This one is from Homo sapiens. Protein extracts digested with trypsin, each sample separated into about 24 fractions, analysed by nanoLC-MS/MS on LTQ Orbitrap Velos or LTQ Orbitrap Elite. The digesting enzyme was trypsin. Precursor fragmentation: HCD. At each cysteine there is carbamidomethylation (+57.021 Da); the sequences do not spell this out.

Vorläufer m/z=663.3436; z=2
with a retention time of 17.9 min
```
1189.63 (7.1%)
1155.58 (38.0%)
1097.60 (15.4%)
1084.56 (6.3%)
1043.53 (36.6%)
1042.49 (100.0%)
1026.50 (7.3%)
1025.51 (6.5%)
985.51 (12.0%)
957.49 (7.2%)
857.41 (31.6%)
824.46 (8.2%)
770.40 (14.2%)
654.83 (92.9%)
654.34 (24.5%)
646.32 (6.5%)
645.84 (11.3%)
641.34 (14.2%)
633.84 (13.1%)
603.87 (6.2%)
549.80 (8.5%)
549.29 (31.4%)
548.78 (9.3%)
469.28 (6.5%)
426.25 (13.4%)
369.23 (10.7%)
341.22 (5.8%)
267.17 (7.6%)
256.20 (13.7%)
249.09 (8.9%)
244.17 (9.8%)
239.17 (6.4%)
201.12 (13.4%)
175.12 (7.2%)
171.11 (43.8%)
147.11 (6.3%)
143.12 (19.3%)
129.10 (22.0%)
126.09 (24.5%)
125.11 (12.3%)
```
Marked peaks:
175.12	y1
369.23	y3
426.25	y4
641.34	y6
770.40	y7
857.41	y8
1042.49	y10
1155.58	y11
171.11	b1
341.22	b3
469.28	b4
267.17	b2-NH3
143.12	a1
256.20	a2
654.34	precursor-H2O++
654.83	precursor-NH3++
Leading candidate: (+42.01)-KLGQSESQGPPR
How sure: 99%
Mods: acetylation on the N-terminus | Cleavages seen: 9 of 11 | Measured neutral mass: 1324.673 Da | Residues the ladder does not order: S7-Q8